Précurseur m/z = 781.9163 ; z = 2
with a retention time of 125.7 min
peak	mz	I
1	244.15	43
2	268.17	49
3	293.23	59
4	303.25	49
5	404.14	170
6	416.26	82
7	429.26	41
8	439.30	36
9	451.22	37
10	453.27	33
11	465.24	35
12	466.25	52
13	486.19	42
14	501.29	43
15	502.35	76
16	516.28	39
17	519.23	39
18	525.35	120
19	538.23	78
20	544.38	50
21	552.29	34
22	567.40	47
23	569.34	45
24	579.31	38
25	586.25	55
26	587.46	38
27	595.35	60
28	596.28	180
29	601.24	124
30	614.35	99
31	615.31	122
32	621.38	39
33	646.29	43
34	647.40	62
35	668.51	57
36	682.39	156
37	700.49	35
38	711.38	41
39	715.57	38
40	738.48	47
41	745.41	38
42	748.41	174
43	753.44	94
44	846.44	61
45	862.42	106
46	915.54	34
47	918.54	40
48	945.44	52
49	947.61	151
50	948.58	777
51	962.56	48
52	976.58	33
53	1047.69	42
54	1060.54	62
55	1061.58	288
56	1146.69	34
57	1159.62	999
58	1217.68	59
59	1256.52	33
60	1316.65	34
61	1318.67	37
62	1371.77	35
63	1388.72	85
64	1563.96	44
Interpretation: AFGQPISNFGQIQR
Conf.: confident
Next best: none found
Modified residues: none
Calculated monoisotopic mass: 1561.8001 Da
Intensity explained: 40%
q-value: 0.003
From protein: Isobutyryl-CoA dehydrogenase, mitochondrial (CGC20_32915, A0A3S7X0K3)
Organism: Leishmania donovani
Precursor neutral mass: 1561.818 Da
Order not shown by the fragments: A1-Q4
Peak labels: 1159.62 -> y_10; 596.28 -> b_6-H2O; 748.41 -> y_6; 404.14 -> b_4; 601.24 -> y_5; 862.42 -> y_7; 614.35 -> b_6; 1388.72 -> b_13; 416.26 -> y_3; 586.25 -> a_6; 945.44 -> b_9-NH3; 544.38 -> y_4; 303.25 -> y_2; 962.56 -> b_9; 501.29 -> b_5; 1371.77 -> b_13-NH3

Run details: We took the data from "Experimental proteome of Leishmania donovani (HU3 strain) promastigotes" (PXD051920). This one is from Leishmania donovani. Experimental condition: strain: HU3; material: promastigote cells; time: mid-logarithmic growth phase; medium: RPMI with 10% fetal bovine serum and hemin. The enzyme used for digestion was trypsin. The mass spectrometer used for acquisition was LTQ Orbitrap Velos. Expect fragment mass errors of up to 0.5 m/z.